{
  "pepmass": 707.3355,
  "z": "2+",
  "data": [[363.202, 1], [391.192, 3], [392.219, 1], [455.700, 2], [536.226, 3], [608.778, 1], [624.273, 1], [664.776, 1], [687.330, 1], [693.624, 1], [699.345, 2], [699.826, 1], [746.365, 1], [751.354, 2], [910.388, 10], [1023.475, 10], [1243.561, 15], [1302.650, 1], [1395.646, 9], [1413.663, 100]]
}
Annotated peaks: 536.226: y(5), 910.388: y(7) +C(cam)K(hib), 455.700: y(7)++, 1023.475: y(8) +I, 1243.561: y(10) +GY, 1413.663: parent
Sequences that fit:
#1 AVGYIC(cam)K(hib)C(cam)SGGR (0.40)

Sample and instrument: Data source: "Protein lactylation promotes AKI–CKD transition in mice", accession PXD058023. Derived from Mus musculus. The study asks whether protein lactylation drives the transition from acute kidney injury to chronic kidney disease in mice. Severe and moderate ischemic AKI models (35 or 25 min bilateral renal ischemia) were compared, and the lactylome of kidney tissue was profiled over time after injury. Digestion: trypsin. Spectra were acquired on timsTOF Pro. Charge deconvolution was applied to those fragments whose charge was readable.